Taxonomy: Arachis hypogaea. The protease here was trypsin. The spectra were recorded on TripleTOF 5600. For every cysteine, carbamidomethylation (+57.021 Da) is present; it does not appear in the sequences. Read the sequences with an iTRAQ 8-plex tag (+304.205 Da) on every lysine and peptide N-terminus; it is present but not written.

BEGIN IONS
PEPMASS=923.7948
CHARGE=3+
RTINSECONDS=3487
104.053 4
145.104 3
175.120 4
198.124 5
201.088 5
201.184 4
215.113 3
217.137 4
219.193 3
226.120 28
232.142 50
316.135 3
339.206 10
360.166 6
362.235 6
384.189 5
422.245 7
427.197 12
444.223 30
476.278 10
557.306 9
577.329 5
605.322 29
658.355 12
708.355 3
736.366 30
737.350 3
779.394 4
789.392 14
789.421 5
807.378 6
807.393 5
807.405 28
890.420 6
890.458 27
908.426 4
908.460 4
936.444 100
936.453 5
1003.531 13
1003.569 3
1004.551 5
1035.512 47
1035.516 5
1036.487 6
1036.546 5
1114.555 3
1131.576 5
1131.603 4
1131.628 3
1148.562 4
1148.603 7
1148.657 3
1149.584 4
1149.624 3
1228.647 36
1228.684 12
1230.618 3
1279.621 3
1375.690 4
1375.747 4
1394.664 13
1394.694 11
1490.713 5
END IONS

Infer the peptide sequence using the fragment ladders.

The precursor ion (m/z 923.7948, charge 3+) has a neutral mass of 2768.363 Da.

y ions in order from the C-terminus, measured from water plus a proton (19.018):
y1 175.120: +156.102 = R
y2 232.142: +57.022 = G
y4 444.223: +212.081 = perhaps D + P (order unknown)
y5 557.306: +113.083 = L/I
y6 658.355: +101.049 = T
y7 789.392: +131.037 = M
y8 890.458: +101.066 = T
y9 1003.531: +113.073 = L/I
y10 1131.576: +128.045 = Q
y11 1228.647: +97.071 = P
From the final y ion to the full peptide (MH+): 1540.72 = an unresolved gap

Starting from a proton (1.007), the b series reads from the N-terminus:
b1 362.235: +361.228 = G with the terminal +304.21
b2 476.278: +114.043 = N
b3 605.322: +129.044 = E
b4 736.366: +131.044 = M
b5 807.393: +71.027 = A
b6 936.444: +129.051 = E
b7 1035.512: +99.068 = V
b8 1148.603: +113.091 = L/I
b10 1394.664: +246.061 = perhaps D + M (order unknown)

From b 1394.664, y 1228.647 and the neutral mass: 147.07 = F

What the steps support is GNEMAEVL[gap 246.061]FPQLTMTL[gap 212.081]GR; they leave the rest open. Leu and Ile weigh the same, so both are written L.

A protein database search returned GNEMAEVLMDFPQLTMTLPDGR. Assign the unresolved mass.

MD weighs 246.067, for the gap of 246.061.
PD weighs 212.080, for the gap of 212.081.
Its calculated mass is 2768.349 Da, and the precursor gives 2768.363.

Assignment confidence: very strong
Fragment matches:
b6 936.444
y2 232.142
b7 1035.512
y11 1228.647
b4 736.366
y4 444.223
b3 605.322
internal-PQ 226.120
y8 890.458
y7 789.392
b10 1394.664
y9 1003.531
y6 658.355
y4-NH3 427.197
b2 476.278
internal-PQL 339.206
y5 557.306
b8 1148.603
b1 362.235
b5 807.393
internal-PQ-CO 198.124
y10 1131.576
y13 1490.713
internal-AE 201.088
a3 577.329
y16-H2O^2+ 908.460
y12 1375.690
immonium M 104.053
y1 175.120
y2-NH3 215.113
y13-NH3^2+ 737.350
b9 1279.621
y10-NH3 1114.555